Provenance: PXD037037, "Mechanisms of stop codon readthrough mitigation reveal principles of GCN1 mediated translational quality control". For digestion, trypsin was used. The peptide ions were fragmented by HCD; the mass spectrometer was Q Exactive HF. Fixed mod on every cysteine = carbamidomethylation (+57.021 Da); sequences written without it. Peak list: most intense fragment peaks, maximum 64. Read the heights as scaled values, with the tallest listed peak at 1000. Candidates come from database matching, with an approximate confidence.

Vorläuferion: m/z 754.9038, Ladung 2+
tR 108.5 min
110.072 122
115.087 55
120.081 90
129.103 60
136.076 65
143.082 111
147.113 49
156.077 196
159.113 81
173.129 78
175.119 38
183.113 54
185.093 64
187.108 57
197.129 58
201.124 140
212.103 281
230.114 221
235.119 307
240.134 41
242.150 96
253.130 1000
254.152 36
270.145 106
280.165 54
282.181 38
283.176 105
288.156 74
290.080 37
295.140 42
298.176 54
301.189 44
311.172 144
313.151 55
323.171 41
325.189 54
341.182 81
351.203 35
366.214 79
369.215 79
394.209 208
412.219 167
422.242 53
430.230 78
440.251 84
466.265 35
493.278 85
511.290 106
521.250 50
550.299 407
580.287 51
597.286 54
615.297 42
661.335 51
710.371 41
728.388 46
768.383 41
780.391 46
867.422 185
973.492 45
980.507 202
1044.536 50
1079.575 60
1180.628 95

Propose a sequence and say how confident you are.
AASVTVISTEPSLPH (confidence 0.99)

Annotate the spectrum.
* 253.130 = y2
* 550.299 = y5
* 235.119 = y2-H2O
* 212.103 = b3-H2O
* 230.114 = b3
* 980.507 = y9
* 156.077 = y1
* 867.422 = y8
* 412.219 = b5-H2O
* 311.172 = b4-H2O
* 201.124 = int(VT)
* 110.072 = immonium H
* 143.082 = b2
* 270.145 = int(SVT-H2O)
* 511.290 = b6-H2O
* 1180.628 = y11
* 159.113 = int(SV-CO)
* 366.214 = y3
* 430.230 = b5
* 173.129 = int(VT-CO)
* 288.156 = int(SVT)
* 185.093 = int(PS)
* 1079.575 = y10
* 187.108 = int(SV)
* 115.087 = a2
* 183.113 = int(VT-H2O)
* 280.165 = int(PSL-H2O)
* 298.176 = int(PSL)
* 661.335 = y6-H2O
* 780.391 = y7

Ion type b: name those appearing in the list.
b2, b3 and b5.